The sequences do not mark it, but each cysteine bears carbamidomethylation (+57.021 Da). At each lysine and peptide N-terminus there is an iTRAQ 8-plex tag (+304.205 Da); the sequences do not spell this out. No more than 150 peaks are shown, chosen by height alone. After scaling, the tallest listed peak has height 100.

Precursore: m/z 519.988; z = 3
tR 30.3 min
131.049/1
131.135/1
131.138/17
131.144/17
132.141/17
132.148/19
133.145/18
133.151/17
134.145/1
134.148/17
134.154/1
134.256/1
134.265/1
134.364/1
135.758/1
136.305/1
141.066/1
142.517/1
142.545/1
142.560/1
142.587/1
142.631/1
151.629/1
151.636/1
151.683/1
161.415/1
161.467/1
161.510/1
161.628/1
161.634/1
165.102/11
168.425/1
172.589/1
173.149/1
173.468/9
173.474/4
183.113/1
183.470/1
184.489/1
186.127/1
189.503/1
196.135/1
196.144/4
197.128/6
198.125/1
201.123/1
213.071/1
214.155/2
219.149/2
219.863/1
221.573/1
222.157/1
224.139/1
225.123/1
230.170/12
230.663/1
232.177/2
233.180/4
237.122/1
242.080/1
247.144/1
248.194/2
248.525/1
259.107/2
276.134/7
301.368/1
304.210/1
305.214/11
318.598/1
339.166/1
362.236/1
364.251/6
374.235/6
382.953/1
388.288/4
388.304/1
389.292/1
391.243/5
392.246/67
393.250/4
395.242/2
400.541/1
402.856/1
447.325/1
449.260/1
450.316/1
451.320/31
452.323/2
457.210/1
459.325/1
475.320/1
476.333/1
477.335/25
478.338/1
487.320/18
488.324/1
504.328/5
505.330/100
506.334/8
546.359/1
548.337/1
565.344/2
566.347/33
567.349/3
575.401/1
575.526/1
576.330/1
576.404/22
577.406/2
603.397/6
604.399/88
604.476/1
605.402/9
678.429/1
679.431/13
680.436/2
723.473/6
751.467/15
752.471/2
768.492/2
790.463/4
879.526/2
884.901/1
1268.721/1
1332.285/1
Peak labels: 451.320 y1; 566.347 y2; 679.431 y3; 392.246 b1; 505.330 b2; 604.399 b3; 751.467 b4; 879.526 b5; 548.337 y2-18; 790.463 y4-17; 395.242 y4-18^2; 487.320 b2-18; 364.251 a1; 477.335 a2; 576.404 a3; 723.473 a4; 219.149 internal VF-28; 247.144 internal VF; 276.134 internal FQ; 305.214 whole tag; 393.250 b1 isotope; 452.323 y1 isotope; 478.338 a2 isotope; 488.324 b2-18 isotope; 506.334 b2 isotope; 567.349 y2 isotope; 577.406 a3 isotope; 605.402 b3 isotope; 680.436 y3 isotope; 752.471 b4 isotope
Peptide: SLVFQLDK 99%
Monoisotopic mass: 1556.9388 Da | Share of listed intensity explained: 64% | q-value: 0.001 | From protein: Malate dehydrogenase, peroxisomal (MDH3, P32419)

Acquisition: Source species: Saccharomyces cerevisiae. Proteolysis was carried out with trypsin. The peptide ions were fragmented by HCD.